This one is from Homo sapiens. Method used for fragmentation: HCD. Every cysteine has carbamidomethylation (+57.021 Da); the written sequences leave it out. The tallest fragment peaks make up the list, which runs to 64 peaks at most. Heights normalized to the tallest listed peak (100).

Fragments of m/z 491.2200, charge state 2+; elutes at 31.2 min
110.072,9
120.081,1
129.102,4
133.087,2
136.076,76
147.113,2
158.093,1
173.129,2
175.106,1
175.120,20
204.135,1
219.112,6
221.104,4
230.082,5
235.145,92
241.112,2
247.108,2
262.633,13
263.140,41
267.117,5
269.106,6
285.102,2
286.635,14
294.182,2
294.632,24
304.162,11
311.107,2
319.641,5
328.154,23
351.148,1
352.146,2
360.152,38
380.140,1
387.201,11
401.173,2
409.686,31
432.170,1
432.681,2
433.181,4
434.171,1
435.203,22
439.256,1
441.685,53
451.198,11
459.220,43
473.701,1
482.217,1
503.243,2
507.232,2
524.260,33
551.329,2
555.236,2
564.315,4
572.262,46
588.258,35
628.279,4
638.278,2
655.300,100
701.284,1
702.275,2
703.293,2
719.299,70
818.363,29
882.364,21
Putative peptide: VYMHM(ox)ER
Assignment confidence: 0.80
Could also be: VYM(ox)HMER 0.15
Same sequence; the site is what is uncertain.
Protein's organism: Homo sapiens; Observed mass: 980.425 Da
Ion assignments for the leading candidate: 175.120 y1; 304.162 y2; 451.198 y3; 588.258 y4; 294.632 y4²⁺; 719.299 y5; 360.152 y5²⁺; 882.364 y6; 441.685 y6²⁺; 263.140 b2; 158.093 y1-NH3; 387.201 y3-CH4SO; 434.171 y3-NH3; 524.260 y4-CH4SO; 262.633 y4-CH4SO²⁺; 655.300 y5-CH4SO; 701.284 y5-H2O; 702.275 y5-NH3; 328.154 y5-CH4SO²⁺; 351.148 y5-H2O²⁺; 818.363 y6-CH4SO; 409.686 y6-CH4SO²⁺; 432.681 y6-H2O²⁺; 235.145 a2; 459.220 p-CH4SO²⁺; 482.217 p-H2O²⁺; 241.112 int MH-CO; 269.106 int MH; 285.102 int HM(ox); 432.170 int YMH; 110.072 imm H; 136.076 imm Y